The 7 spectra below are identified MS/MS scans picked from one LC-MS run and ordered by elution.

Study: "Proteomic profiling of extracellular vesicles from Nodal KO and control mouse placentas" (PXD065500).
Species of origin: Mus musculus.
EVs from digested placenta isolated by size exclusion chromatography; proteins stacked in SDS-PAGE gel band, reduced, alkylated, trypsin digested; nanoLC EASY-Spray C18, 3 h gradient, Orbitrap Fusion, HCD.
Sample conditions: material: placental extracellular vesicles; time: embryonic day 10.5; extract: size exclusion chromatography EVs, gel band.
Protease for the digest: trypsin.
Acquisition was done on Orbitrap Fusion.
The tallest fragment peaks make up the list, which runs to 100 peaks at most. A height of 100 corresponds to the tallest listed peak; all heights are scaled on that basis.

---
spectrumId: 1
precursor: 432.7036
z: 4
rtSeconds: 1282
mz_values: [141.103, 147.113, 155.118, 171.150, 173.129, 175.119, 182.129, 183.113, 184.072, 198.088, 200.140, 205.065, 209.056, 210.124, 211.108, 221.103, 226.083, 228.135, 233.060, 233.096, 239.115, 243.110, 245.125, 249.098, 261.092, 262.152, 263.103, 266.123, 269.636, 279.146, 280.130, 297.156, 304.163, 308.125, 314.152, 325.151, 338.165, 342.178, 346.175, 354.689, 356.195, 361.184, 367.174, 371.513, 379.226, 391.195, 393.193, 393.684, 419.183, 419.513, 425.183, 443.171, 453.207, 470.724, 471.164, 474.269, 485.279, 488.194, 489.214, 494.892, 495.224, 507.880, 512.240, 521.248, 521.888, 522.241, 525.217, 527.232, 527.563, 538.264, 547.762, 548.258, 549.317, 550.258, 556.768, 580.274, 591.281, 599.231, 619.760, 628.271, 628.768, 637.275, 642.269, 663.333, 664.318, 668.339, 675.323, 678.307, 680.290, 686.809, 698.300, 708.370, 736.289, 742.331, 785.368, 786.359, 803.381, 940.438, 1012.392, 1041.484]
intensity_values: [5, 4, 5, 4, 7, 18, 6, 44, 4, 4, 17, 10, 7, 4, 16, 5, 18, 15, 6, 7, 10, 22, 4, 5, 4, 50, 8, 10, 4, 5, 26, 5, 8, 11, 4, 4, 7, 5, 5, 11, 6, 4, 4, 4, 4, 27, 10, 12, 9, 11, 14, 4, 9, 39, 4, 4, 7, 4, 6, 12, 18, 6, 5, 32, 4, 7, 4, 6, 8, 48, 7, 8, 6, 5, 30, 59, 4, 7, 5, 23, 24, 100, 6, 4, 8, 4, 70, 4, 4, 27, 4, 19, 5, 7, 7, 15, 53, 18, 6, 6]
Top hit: LNQVC[+58.0055]ATHQHFESR
Confidence: fairly confident, 90%
Neutral mass: 1726.785 Da
Peak labels:
y1+	175.119
a2+	200.140
internal-C[+58.0055]A-CO	205.065
b2-H2O+	210.124
b2-NH3+	211.108
internal-TH-H2O	221.103
b2+	228.135
internal-C[+58.0055]A	233.060
internal-VC[+58.0055]-CO	233.096
internal-TH	239.115
internal-NQ	243.110
y2-NH3+	245.125
internal-VC[+58.0055]	261.092
y2+	262.152
internal-HQ	266.123
y4++	269.636
y7+++	314.152
y5++	338.165
internal-NQV	342.178
b3+	356.195
internal-THQ	367.174
y9+++	371.513
y3+	391.195
y6-H2O++	393.193
y6-NH3++	393.684
y10+++	425.183
y7++	470.724
internal-C[+58.0055]ATH	471.164
y8-H2O++	512.240
y8++	521.248
y4+	538.264
y9-H2O++	547.762
y9-NH3++	548.258
internal-HQHF	550.258
y9++	556.768
y10-H2O++	628.271
y10-H2O++ M+1	628.768
y10++	637.275
y5+	675.323
y11++	686.809
y12-NH3++	742.331
y6-H2O+	785.368
y6-NH3+	786.359
y6+	803.381
y7+	940.438
y8+	1041.484

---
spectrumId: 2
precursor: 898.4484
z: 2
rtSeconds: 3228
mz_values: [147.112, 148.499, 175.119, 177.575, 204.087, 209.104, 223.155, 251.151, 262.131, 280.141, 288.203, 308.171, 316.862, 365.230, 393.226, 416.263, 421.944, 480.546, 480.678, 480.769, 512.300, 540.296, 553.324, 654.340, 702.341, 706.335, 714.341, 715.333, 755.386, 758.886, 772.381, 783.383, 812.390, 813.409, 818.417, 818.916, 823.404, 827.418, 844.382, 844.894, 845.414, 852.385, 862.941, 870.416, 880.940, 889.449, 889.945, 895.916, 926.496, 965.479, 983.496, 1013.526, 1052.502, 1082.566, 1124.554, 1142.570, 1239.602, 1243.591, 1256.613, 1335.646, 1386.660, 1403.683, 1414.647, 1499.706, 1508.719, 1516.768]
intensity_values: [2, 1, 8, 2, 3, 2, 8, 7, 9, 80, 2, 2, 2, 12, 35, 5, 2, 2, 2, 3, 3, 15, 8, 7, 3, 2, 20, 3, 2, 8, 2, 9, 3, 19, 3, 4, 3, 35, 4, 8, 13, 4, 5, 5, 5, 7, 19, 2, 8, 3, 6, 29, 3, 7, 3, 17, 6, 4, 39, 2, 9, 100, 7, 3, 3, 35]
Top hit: AAHIFNESLVC[+58.0055]HQIR
Confidence: fairly confident, 90%
Neutral mass: 1794.882 Da
Peak labels:
y1+	175.119
internal-AH	209.104
internal-HI-CO	223.155
internal-HI	251.151
b3-H2O+	262.131
b3+	280.141
y2+	288.203
a4+	365.230
b4+	393.226
y3+	416.263
a5+	512.300
b5+	540.296
y4+	553.324
b6+	654.340
y11++	702.341
y5+	714.341
y5+ M+1	715.333
a7+	755.386
y12++	758.886
b7+	783.383
y6+	813.409
y13-H2O++	818.417
y13-H2O++ M+1	818.916
y13++	827.418
y14++	862.941
b8+	870.416
precursor-H2O++	889.449
precursor-NH3++	889.945
y7+	926.496
b9+	983.496
y8+	1013.526
b10+	1082.566
y9-H2O+	1124.554
y9+	1142.570
b11+	1243.591
y10+	1256.613
y11-NH3+	1386.660
y11+	1403.683
b13+	1508.719
y12+	1516.768

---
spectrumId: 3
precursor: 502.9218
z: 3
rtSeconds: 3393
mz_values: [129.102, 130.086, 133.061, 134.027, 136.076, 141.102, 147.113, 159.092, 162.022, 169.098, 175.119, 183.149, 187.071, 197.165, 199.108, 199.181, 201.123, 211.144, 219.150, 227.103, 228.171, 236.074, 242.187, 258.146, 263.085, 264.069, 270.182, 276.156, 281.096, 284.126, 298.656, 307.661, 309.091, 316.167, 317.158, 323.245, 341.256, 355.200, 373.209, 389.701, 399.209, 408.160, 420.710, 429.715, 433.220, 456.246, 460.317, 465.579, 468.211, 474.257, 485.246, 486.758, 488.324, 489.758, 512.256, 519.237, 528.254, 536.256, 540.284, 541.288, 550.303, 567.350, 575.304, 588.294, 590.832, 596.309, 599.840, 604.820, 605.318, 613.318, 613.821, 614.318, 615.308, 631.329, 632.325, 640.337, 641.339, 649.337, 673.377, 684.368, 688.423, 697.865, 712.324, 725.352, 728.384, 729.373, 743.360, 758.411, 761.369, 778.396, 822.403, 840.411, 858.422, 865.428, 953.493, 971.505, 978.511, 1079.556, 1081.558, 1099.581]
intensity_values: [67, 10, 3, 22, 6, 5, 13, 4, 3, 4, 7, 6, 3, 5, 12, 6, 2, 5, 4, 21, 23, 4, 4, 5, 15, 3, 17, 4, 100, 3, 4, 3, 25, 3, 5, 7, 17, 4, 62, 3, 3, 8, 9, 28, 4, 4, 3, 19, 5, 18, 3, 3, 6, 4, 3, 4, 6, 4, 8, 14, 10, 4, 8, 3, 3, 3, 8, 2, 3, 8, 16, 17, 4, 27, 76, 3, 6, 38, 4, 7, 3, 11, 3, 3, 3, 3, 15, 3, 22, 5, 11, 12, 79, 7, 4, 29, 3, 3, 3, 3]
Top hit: C[+58.0055]FVKLPEGTTPEK
Confidence: fairly confident, 90%
Neutral mass: 1505.744 Da
Peak labels:
y1-H2O+	129.102
y1-NH3+	130.086
a1+	134.027
y1+	147.113
internal-LP-CO	183.149
internal-EG	187.071
internal-TP	199.108
internal-LP	211.144
internal-PE	227.103
internal-VK	228.171
internal-KL	242.187
y2-H2O+	258.146
y2+	276.156
a2+	281.096
internal-PEG	284.126
y6-H2O++	307.661
b2+	309.091
b5-H2O++	316.167
internal-VKL	341.256
y3-H2O+	355.200
y3+	373.209
b3+	408.160
y8-H2O++	420.710
y8++	429.715
y4-H2O+	456.246
y4+	474.257
internal-FVKL	488.324
b4+	536.256
y10++	550.303
y5+	575.304
y11-H2O++	590.832
y11++	599.840
y6-H2O+	614.318
b5-H2O+	631.329
y6+	632.325
b5+	649.337
y12++	673.377
b6-H2O+	728.384
b6-NH3+	729.373
y7-H2O+	743.360
y7+	761.369
y8-H2O+	840.411
y8+	858.422
y9-H2O+	953.493
y9+	971.505

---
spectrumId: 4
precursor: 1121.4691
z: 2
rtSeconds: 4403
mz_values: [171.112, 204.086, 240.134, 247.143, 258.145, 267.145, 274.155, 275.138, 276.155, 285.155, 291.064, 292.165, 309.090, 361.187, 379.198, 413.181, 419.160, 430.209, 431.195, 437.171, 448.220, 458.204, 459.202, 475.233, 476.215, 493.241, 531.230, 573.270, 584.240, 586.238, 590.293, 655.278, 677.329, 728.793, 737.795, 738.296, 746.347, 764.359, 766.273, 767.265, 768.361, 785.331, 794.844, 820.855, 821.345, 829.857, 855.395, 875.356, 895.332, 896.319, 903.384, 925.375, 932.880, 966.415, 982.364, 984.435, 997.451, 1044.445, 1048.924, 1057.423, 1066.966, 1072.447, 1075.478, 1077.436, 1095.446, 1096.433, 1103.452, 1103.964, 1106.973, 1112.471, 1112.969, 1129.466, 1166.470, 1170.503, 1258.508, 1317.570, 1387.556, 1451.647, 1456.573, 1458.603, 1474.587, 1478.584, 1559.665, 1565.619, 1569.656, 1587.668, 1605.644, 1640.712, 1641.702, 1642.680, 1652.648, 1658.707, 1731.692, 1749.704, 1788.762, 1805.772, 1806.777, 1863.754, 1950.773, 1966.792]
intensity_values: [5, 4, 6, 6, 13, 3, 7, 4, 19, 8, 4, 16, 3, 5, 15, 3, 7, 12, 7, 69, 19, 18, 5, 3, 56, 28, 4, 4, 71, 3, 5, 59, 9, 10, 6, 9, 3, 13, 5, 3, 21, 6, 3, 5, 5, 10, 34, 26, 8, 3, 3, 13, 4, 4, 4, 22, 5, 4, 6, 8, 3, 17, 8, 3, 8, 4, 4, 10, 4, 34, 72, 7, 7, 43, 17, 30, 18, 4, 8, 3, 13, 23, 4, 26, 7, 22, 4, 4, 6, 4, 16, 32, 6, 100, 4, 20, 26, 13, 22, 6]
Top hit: KYSNPSSC[+58.0055]FGEESLAFC[+58.0055]EK
Confidence: fairly confident, 90%
Neutral mass: 2240.924 Da
Peak labels:
y2-H2O+	258.145
b2-H2O+	274.155
b2-NH3+	275.138
y2+	276.155
internal-C[+58.0055]E	291.064
b2+	292.165
internal-C[+58.0055]F	309.090
b3-H2O+	361.187
b3+	379.198
y3-H2O+	419.160
y3+	437.171
b4-H2O+	475.233
b4-NH3+	476.215
b4+	493.241
b5-NH3+	573.270
y4+	584.240
b5+	590.293
y5+	655.278
b6+	677.329
b13-H2O++	728.793
b13++	737.795
b13++ M+1	738.296
b7-H2O+	746.347
b7+	764.359
y6+	768.361
b14-H2O++	785.331
b15-H2O++	820.855
b15-NH3++	821.345
b15++	829.857
y7+	855.395
y15++	875.356
b16++	903.384
b8+	925.375
y8+	984.435
a9+	1044.445
y18++	1057.423
b9+	1072.447
precursor-H2O++	1112.471
precursor-NH3++	1112.969
b10+	1129.466
y10+	1170.503
b11+	1258.508
y11+	1317.570
b12+	1387.556
b13-H2O+	1456.573
b13+	1474.587
y12+	1478.584
a14+	1559.665
y13+	1565.619
b14-H2O+	1569.656
b14+	1587.668
y14+	1652.648
b15+	1658.707
y15-H2O+	1731.692
y15+	1749.704
b16-NH3+	1788.762
b16+	1805.772
b16+ M+1	1806.777
y16+	1863.754
y17+	1950.773
b17+	1966.792

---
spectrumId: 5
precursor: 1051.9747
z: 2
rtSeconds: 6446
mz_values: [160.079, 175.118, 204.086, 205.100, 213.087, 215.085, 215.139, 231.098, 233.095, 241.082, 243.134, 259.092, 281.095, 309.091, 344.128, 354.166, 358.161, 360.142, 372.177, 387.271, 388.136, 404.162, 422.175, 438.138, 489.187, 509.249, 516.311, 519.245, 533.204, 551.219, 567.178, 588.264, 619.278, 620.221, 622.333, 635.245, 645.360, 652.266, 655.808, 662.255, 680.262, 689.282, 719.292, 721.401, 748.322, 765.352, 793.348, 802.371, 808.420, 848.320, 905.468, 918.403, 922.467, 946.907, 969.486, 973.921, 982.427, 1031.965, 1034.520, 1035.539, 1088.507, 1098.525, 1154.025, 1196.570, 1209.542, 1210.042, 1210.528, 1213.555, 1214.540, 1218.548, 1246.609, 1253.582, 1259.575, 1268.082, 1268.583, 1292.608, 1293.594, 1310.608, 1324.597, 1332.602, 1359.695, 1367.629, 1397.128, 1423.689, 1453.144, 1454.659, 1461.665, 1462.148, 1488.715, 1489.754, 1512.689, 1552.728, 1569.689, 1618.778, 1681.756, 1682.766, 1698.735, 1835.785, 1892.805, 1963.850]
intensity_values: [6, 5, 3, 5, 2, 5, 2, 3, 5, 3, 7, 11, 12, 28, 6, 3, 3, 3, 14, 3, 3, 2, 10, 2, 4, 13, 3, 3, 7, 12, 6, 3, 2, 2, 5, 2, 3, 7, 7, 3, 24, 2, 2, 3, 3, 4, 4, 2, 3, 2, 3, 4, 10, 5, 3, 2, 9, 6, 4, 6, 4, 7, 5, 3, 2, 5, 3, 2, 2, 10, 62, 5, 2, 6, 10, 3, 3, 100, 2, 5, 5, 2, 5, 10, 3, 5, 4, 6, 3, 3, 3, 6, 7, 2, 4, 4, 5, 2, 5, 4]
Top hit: C[+58.0055]FIEEIPDETM[+15.9949]VIGNYR
Confidence: fairly confident, 90%
Neutral mass: 2101.935 Da
Peak labels:
y1+	175.118
internal-PD	213.087
internal-IE-CO	215.139
internal-ET	231.098
internal-EE-H2O	241.082
internal-IE	243.134
internal-EE	259.092
a2+	281.095
b2+	309.091
internal-IEE-H2O	354.166
internal-IEE	372.177
b3-H2O+	404.162
b3+	422.175
y4+	509.249
internal-FIEE	519.245
b4-H2O+	533.204
b4+	551.219
y5+	622.333
a5+	652.266
y11++	655.808
b5-H2O+	662.255
b5+	680.262
internal-PDETM[+15.9949]V	689.282
y6+	721.401
a6+	765.352
b6+	793.348
y8+	969.486
y9-CH4SO+	1034.520
y9+	1098.525
y10+	1213.555
y10+ M+1	1214.540
y11-CH4SO+	1246.609
y11-H2O+	1292.608
y11-H2O+ M+1	1293.594
y11+	1310.608
y12-CH4SO+	1359.695
y12+	1423.689
y13+	1552.728

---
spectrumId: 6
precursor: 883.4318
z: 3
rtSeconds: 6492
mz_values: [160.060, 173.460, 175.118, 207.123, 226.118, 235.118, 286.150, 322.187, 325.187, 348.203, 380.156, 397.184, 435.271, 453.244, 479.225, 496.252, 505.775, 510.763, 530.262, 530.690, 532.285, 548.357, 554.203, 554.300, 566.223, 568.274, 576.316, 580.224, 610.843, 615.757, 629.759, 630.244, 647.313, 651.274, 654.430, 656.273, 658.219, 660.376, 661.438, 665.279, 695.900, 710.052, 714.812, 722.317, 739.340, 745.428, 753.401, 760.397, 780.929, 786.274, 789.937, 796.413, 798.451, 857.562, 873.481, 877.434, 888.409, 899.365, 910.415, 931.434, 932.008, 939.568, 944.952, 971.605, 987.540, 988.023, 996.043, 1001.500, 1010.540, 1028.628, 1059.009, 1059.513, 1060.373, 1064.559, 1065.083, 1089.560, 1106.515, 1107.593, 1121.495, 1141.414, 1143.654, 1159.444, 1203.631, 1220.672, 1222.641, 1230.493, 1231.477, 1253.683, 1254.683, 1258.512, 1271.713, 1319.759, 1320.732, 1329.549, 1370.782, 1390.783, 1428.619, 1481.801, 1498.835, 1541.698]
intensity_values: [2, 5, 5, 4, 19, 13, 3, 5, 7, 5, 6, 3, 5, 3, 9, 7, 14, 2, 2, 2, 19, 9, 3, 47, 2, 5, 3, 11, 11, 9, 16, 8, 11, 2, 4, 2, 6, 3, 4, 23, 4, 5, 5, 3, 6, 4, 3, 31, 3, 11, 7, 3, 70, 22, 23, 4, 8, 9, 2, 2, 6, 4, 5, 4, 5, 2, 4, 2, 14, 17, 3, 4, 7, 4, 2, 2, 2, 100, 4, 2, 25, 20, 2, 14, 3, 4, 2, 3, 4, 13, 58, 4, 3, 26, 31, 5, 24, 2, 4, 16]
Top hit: TC[+58.0055]EEHQLC[+58.0055]VVAVLPHILDTGAAGR
Confidence: fairly confident, 90%
Neutral mass: 2647.274 Da
Peak labels:
y1+	175.118
internal-PH-CO	207.123
internal-PH	235.118
y3-NH3+	286.150
internal-LPH	348.203
y10++	505.775
b8++	530.690
y6+	532.285
y11++	554.300
internal-PHILD	576.316
b9++	580.224
y12++	610.843
b10++	629.759
y7+	647.313
b11-H2O++	656.273
b5+	658.219
y13++	660.376
b11++	665.279
y14++	695.900
b12++	714.812
y15++	745.428
y8+	760.397
b6+	786.274
y9+	873.481
precursor-H2O+++	877.434
b15++	888.409
b7+	899.365
y18++	932.008
b16++	944.952
y19++	996.043
b17++	1001.500
y10+	1010.540
b18++	1059.009
b18++ M+1	1059.513
b8+	1060.373
y11+	1107.593
b9+	1159.444
y12+	1220.672
b10+	1258.512
b11+	1329.549
y14+	1390.783
b12+	1428.619
b13+	1541.698

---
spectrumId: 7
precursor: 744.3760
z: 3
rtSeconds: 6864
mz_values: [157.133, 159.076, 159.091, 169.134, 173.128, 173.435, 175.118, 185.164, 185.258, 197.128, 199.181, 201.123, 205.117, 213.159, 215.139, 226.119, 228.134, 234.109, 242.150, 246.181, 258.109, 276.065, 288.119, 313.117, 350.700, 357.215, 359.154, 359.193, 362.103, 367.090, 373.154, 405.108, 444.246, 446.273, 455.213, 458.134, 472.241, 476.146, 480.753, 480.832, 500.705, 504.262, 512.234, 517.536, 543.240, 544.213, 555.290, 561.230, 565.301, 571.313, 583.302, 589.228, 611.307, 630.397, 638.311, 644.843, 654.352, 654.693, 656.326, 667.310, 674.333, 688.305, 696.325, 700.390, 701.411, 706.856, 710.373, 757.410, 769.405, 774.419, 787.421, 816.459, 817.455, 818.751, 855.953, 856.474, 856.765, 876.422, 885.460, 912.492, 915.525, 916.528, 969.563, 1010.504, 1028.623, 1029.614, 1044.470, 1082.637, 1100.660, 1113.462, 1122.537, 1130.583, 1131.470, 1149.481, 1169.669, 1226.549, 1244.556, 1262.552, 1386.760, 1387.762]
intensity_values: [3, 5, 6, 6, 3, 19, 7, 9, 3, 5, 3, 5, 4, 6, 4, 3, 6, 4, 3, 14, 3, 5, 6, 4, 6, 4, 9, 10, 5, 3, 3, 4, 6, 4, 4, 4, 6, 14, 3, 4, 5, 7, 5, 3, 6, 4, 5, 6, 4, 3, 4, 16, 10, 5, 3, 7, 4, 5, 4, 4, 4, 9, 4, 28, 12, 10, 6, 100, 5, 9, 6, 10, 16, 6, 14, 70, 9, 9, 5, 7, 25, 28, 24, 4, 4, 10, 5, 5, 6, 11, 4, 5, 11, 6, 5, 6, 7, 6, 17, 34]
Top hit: GGC[+58.0055]EAIVDTGTSLLVGPVEEVK
Confidence: fairly confident, 90%
Neutral mass: 2230.106 Da
Peak labels:
y2+	246.181
b3+	276.065
y6++	350.700
y3-H2O+	357.215
internal-GTSL	359.193
internal-C[+58.0055]EA	362.103
b4+	405.108
internal-PVEE	455.213
b5-H2O+	458.134
b5+	476.146
y4+	504.262
a6+	561.230
b6+	589.228
b7+	688.305
y6+	700.390
y7+	757.410
y8+	856.474
y9+	969.563
y10+	1082.637
b12-H2O+	1131.470
b12+	1149.481
y11+	1169.669
b13-H2O+	1244.556
b13+	1262.552